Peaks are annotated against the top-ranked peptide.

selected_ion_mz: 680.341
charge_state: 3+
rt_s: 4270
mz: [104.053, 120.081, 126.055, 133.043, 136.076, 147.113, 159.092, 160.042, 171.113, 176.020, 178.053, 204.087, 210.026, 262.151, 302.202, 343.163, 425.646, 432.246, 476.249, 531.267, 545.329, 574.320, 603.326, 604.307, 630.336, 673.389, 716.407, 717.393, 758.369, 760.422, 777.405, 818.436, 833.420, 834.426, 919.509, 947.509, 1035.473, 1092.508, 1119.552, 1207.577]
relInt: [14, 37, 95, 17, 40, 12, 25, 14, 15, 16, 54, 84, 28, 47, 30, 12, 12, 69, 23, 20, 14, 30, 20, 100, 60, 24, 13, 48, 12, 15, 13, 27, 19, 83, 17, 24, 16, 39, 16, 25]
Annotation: 147.113: y1 +K, 432.246: y4 +PTS, 545.329: y5 +L, 760.422: y7 +TN, 1035.473: y9 +DC[Carbamidomethyl], 1092.508: y10 +G, 531.267: b4, 630.336: b5 +V, 777.405: b6 +F, 834.426: b7 +G, 947.509: b8 +I, 1119.552: b10 +GD, 159.092: y3-H2O 2+, 343.163: int GIGD, 120.081: F immonium, 133.043: C(cam) immonium, 136.076: Y immonium
Best candidate: RYPNVFGIGDC[Carbamidomethyl]TNLPTSK
Probability correct: 0.99
Alternative assignments: none
PTMs: carbamidomethylation on C11; Chemical formula: C89H139N25O28S; Calculated monoisotopic mass: 2037.9942 Da; Matched intensity: 40%; Order not fixed by the main ion series: R1-N4, T12-N13, P15-S17
Probably mixed in: AYC[Carbamidomethyl]HILLGNYC[Carbamidomethyl]VAVADAK (3+), giving 574.320: y6, 673.389: y7, 758.369: b6, 833.420: y8

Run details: The sample was sourced from Homo sapiens. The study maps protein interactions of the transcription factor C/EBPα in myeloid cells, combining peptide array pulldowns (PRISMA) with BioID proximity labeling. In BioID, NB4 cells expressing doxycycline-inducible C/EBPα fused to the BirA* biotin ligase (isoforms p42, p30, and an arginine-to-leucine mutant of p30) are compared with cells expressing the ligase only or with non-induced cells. Sample conditions: strain: NB4; material: cells; genotype: BirA* ligase only (control); extract: neutravidin pulldown of biotinylated proteins; method: BioID, label-free DDA, Q Exactive HF-X. Digestion enzyme: trypsin. The data were collected using HCD fragmentation.